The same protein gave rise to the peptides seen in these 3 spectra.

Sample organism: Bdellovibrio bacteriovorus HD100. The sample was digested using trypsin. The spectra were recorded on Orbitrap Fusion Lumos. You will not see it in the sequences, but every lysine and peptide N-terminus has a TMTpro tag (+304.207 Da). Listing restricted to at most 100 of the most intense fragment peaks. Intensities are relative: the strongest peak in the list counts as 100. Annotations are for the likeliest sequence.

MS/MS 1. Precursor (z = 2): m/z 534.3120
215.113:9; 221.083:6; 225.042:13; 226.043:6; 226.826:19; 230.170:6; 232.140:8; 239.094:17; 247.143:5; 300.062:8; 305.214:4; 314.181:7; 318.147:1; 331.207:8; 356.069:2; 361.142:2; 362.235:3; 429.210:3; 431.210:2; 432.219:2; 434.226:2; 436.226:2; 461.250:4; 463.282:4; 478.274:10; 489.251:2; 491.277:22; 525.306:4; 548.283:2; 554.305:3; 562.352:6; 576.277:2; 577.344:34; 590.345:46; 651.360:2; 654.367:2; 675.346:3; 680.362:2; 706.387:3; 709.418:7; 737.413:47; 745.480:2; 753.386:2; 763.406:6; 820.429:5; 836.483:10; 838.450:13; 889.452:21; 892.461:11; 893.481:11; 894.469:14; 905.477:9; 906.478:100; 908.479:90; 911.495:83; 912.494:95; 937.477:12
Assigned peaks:
232.140  y2 +GR
331.207  y3 +V
478.274  y4 +F
577.344  y5 +V
706.387  y6 +E
362.235  b1 +G
491.277  b2 +E
590.345  b3 +V
737.413  b4 +F
836.483  b5 +V
215.113  y2-NH3
314.181  y3-NH3
461.250  y4-NH3
463.282  a2
562.352  a3
709.418  a4
525.306  p-H2O^2+
305.214  whole tag
Best hit: GEVFVGR
Estimated confidence: 0.98

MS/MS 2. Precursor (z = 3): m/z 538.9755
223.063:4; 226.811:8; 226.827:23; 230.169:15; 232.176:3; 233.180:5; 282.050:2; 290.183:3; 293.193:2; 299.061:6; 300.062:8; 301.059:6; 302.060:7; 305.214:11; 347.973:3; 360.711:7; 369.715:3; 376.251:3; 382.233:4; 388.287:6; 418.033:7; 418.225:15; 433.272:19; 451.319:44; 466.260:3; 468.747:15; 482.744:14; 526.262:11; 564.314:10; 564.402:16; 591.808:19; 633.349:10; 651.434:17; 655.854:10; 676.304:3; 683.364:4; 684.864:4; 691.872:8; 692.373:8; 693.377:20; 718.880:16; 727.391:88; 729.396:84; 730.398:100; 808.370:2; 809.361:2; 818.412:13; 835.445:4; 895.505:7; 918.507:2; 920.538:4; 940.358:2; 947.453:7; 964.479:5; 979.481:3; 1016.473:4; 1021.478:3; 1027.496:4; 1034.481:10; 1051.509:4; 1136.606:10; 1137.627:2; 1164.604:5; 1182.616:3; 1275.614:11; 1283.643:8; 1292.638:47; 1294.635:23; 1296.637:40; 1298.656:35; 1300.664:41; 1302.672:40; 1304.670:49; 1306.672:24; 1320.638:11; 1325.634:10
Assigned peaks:
451.319  y1 +K
564.402  y2 +I
651.434  y3 +S
895.505  y5 +DE
433.272  b1 +Q
564.314  b2 +M
360.711  b3^2+ +R
835.445  b4 +D
418.225  b4^2+
964.479  b5 +E
482.744  b5^2+
1051.509  b6 +S
526.262  b6^2+
1164.604  b7 +I
382.233  y4-NH3^2+
818.412  b4-NH3
947.453  b5-NH3
1034.481  b6-NH3
1136.606  a7
305.214  whole tag
Best hit: QMRDESIK
Estimated confidence: 0.99

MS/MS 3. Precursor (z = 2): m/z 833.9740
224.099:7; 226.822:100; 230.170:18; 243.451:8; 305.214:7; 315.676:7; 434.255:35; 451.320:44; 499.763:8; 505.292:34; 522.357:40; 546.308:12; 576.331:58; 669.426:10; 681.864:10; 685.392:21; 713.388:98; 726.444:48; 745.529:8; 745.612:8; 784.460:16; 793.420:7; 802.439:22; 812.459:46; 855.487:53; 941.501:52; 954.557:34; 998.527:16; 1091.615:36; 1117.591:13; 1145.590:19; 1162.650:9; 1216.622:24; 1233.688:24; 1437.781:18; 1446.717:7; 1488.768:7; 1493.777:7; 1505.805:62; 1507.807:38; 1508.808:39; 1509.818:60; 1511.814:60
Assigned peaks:
451.320  y1 +K
522.357  y2 +A
669.426  y3 +F
726.444  y4 +G
855.487  y5 +E
954.557  y6 +V
1091.615  y7 +H
546.308  y7^2+
1162.650  y8 +A
1233.688  y9 +A
434.255  b1 +E
505.292  b2 +A
576.331  b3 +A
713.388  b4 +H
812.459  b5 +V
941.501  b6 +E
998.527  b7 +G
499.763  b7^2+
1145.590  b8 +F
1216.622  b9 +A
685.392  a4
784.460  a5
1117.591  a8
305.214  whole tag
Best hit: EAAHVEGFAK
Estimated confidence: 0.99

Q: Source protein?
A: Proline--tRNA ligase (proS, Q6MIW2).

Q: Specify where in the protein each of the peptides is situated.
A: EAAHVEGFAK (80-89), GEVFVGR (374-380), QMRDESIK (417-424).

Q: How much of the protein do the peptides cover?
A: They account for 25 of the protein's 499 residues (5%).